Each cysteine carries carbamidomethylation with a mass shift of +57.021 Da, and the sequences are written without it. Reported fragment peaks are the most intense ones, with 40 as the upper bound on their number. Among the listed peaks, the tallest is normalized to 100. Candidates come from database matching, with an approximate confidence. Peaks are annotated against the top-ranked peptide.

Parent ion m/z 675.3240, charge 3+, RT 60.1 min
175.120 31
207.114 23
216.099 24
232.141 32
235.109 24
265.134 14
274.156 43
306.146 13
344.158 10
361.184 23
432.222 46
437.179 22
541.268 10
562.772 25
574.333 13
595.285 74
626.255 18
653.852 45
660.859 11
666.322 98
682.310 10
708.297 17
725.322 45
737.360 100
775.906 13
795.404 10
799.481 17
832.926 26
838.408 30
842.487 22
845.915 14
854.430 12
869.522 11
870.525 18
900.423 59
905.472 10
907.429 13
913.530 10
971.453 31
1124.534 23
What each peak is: 175.120 = y1 +R, 232.141 = y2 +G, 361.184 = y3 +E, 432.222 = y4 +A, 595.285 = y5 +Y, 666.322 = y6 +A, 737.360 = y7 +A, 900.423 = y8 +Y, 971.453 = y9 +A, 626.255 = b5, 725.322 = b6 +V, 838.408 = b7 +I, 1124.534 = b10 +SQA, 562.772 = b10++, 344.158 = y3-NH3, 708.297 = b6-NH3, 907.429 = b8-H2O, 207.114 = internal AY-CO, 216.099 = internal SQ, 235.109 = internal AY, 306.146 = internal AYA
Best hit: DDHSK(carb)VISQAYAAYAEGR
Probability correct: 90%
Modified residues: carbamylation on K5; Formula: C86H130N26O31; Monoisotopic mass: 2022.9395 Da; Protein's organism: Methanococcus maripaludis; Observed mass: 2022.950 Da; Order not shown by the fragments: D1-K5, S8-Q9

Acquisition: The sample is from Methanococcus maripaludis. Sample details: strain: JJ (DSM 2067); genome: CP026606; material: cells; medium: McSe medium. The sample was digested using trypsin. The instrument was Q Exactive, and the fragmentation method was HCD.